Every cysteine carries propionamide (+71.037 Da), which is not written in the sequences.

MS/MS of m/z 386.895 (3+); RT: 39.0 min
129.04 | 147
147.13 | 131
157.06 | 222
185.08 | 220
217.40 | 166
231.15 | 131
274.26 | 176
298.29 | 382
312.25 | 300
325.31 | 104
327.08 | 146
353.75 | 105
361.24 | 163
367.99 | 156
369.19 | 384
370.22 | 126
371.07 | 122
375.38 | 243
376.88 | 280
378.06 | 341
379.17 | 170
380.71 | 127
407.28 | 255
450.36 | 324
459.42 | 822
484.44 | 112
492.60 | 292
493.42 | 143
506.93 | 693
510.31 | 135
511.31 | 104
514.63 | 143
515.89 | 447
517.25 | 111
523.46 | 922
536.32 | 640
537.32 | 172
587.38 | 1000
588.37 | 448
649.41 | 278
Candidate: LKHMLEFLK, near certain
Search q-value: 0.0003
Observed mass: 1157.663 Da
Fragment assignments:
129.04,y1-H2O
147.13,y1
312.25,b5(2+)
325.31,y5(2+)
361.24,b3-H2O
376.88,b6(2+)
407.28,y3
450.36,b7(2+)
459.42,y7(2+)
506.93,b8(2+)
510.31,b4
523.46,y8(2+)
536.32,y4
537.32,y4 M+1
649.41,y5

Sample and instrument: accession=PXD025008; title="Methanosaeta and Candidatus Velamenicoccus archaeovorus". Sample conditions: run type: fraction series; organism: Methanosaeta and Candidatus Velamenicoccus archaeovorus (enrichment culture); material: cells; medium: methanogenic medium with limonene as carbon source; extract: 10 000 S pellet (10kS cells); fraction: gel slice 10. Proteins were subjected to digestion with trypsin. Peptides were fragmented with CID and the spectra were recorded on LTQ Orbitrap Velos. Fragments were measured at unit resolution, so match them within 0.5 m/z.